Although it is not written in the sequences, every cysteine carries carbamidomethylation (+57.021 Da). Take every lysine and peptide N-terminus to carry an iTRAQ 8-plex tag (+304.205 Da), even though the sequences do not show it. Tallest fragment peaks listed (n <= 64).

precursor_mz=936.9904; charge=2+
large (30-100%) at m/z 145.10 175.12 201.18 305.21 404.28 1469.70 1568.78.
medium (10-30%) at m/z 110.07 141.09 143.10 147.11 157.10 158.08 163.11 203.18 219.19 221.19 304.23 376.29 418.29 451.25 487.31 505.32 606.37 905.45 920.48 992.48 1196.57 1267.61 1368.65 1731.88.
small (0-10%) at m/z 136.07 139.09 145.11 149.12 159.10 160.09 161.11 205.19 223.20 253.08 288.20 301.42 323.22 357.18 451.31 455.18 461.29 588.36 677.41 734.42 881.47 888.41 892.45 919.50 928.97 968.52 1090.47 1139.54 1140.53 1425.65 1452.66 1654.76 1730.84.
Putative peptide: VTTAGFSPNNEYLR (prob. 0.50) / VTTAGFSPNNEYIR (prob. 0.50)
These differ only by I and L, which have the same mass.
Marked peaks (top candidate): 136.07 (immonium Y), 175.12 (y1), 288.20 (y2), 376.29 (a1), 404.28 (b1), 455.18 (int PNNE), 487.31 (b2-H2O), 505.32 (b2), 588.36 (b3-H2O), 606.37 (b3), 677.41 (b4), 734.42 (b5), 888.41 (y7-NH3), 905.45 (y7), 968.52 (b7), 992.48 (y8), 1139.54 (y9), 1196.57 (y10), 1267.61 (y11), 1368.65 (y12), 1452.66 (y13-NH3), 1469.70 (y13), 1568.78 (b12-NH3)

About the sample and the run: The material is from Penaeus vannamei. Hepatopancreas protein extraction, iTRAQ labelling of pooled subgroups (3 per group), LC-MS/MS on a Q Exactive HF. Recorded for this sample: material: hepatopancreas; treatment: white spot syndrome virus infection; time: 12 h post infection. Enzyme used for proteolysis: trypsin. The mass spectrometer used for acquisition was Q Exactive HF.